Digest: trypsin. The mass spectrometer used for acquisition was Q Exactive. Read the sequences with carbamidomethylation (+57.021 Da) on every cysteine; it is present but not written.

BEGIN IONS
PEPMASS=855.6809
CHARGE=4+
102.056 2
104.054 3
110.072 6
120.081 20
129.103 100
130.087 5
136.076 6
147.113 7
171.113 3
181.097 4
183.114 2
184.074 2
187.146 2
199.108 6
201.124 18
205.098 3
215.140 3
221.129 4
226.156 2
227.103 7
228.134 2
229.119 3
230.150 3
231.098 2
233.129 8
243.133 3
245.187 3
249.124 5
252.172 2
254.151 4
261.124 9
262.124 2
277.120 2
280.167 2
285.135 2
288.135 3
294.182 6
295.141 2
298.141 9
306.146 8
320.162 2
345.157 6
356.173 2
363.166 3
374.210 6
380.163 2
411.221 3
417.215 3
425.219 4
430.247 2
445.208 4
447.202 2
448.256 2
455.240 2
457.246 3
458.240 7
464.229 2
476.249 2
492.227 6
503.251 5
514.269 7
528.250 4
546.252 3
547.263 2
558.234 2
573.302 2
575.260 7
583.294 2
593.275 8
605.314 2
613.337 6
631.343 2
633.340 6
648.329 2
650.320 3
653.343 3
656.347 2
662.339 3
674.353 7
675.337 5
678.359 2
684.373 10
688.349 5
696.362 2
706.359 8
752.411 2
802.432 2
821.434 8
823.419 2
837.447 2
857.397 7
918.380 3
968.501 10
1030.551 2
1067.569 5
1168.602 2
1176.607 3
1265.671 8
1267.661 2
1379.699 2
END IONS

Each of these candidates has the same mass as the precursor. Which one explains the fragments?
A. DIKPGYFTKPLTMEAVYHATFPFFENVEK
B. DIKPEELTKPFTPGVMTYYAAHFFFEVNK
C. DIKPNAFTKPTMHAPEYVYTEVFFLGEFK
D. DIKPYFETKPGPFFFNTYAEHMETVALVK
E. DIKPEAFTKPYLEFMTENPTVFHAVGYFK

Answer E: DIKPEAFTKPYLEFMTENPTVFHAVGYFK. The number of matched b and y ions is 5 for A, 3 for B, 4 for C, 2 for D and 14 for E.

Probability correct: 99%
What each peak is: immonium E 102.056; immonium M 104.054; immonium H 110.072; immonium F 120.081; y1-H2O 129.103; y1-NH3 130.087; immonium Y 136.076; y1 147.113; a2 201.124; internal AVG 228.134; b2 229.119; y4-NH3^2+ 249.124; y2 294.182; internal PEA 298.141; internal AFT 320.162; internal FHA 356.173; internal PYL 374.210; internal FMT 380.163; y7^2+ 411.221; internal PEAF 445.208; internal AFTK 448.256; internal VFHA 455.240; y3 457.246; internal PYLE 503.251; y4 514.269; y5 613.337; y11^2+ 633.340; internal PYLEF 650.320; internal PTVFHA 653.343; internal PEAFTK 674.353; y6 684.373; y7 821.434; y8 968.501; b9 1030.551; y9 1067.569; y11 1265.671